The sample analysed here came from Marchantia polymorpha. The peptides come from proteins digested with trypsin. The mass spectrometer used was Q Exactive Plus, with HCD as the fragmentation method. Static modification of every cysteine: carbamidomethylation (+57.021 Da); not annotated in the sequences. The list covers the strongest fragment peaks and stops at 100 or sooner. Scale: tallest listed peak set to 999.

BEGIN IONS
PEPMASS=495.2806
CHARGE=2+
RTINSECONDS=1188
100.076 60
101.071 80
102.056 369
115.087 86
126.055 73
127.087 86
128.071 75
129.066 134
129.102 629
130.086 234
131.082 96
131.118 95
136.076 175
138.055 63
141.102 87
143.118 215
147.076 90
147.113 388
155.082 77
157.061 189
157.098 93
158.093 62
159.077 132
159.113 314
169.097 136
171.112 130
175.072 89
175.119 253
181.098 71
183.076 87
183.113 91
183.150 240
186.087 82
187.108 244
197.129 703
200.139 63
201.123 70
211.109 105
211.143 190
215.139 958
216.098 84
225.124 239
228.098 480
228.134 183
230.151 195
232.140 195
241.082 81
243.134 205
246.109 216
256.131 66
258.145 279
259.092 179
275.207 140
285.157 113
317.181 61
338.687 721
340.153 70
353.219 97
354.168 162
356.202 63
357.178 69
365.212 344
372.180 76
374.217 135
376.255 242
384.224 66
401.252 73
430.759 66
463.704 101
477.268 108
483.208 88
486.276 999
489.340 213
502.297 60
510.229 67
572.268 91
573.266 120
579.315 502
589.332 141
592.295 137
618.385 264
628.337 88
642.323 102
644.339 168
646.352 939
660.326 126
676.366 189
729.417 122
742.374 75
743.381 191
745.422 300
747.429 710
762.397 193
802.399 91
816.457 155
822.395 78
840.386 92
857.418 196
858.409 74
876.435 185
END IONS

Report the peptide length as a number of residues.
Its length is 8 residues.

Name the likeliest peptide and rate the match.
EIEELTKK
Confidence in the match: almost certain, 99%

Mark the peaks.
102.056 a1; 129.102 y1-H2O; 130.086 y1-NH3; 147.113 y1; 215.139 a2; 225.124 b2-H2O; 243.134 b2; 275.207 y2; 354.168 b3-H2O; 365.212 y6-H2O^2; 372.180 b3; 374.217 y6^2; 376.255 y3; 430.759 y7^2; 483.208 b4-H2O; 486.276 precursor-H2O^2; 489.340 y4; 618.385 y5; 729.417 y6-H2O; 747.429 y6

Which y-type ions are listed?
y1, y2, y3, y4, y5, y6 and y7.